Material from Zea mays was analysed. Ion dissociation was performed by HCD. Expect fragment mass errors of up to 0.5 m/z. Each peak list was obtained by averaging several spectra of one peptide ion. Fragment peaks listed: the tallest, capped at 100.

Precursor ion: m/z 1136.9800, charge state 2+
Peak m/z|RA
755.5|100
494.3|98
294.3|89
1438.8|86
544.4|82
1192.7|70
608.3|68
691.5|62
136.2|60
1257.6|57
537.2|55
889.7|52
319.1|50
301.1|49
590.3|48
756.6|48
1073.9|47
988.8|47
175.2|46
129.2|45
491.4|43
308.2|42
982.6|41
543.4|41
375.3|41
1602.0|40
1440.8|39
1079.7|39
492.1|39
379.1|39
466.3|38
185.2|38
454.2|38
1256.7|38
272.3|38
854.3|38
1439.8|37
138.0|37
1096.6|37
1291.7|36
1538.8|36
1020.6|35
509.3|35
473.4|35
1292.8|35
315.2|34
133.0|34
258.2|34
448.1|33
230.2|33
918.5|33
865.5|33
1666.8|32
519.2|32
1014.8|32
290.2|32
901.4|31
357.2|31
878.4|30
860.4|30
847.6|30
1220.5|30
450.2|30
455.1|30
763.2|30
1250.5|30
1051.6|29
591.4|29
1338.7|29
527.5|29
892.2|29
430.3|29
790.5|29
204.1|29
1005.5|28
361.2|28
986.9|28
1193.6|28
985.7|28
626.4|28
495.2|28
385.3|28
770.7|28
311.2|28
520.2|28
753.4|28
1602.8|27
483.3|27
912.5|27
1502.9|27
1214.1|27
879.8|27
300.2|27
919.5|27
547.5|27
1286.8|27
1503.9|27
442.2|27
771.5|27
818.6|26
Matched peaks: 294.3 = y2, 494.3 = y4, 755.5 = y6, 982.6 = y8, 1096.6 = y9, 1256.7 = y10, 1502.9 = y12, 319.1 = b3, 466.3 = b4, 537.2 = b5, 918.5 = b8, 1291.7 = b11, 129.2 = y1-H2O, 1338.7 = y11-NH3, 301.1 = b3-H2O, 519.2 = b5-H2O, 753.4 = b7-H2O, 608.3 = b6 or y5, 136.2 = imm(Y), 495.2 = y4 iso1, 756.6 = y6 iso1, 1292.8 = b11 iso1, 1503.9 = y12 iso1
Putative peptide: ASC(cam)M(ox)AAYM(ox)VC(cam)NNIFNSIM(ox)K (confident, 99%)
Mods: carbamidomethylation on C3, oxidation on M4, oxidation on M8, carbamidomethylation on C10 and oxidation on M18
Formula: C93H149N25O31S5
Intensity explained: 29%
Cleavages seen: 11 of 18
Residues whose order the peaks leave open: A1-C3, A6-Y7, N12-I13, F14-N15, S16-I17, M18-K19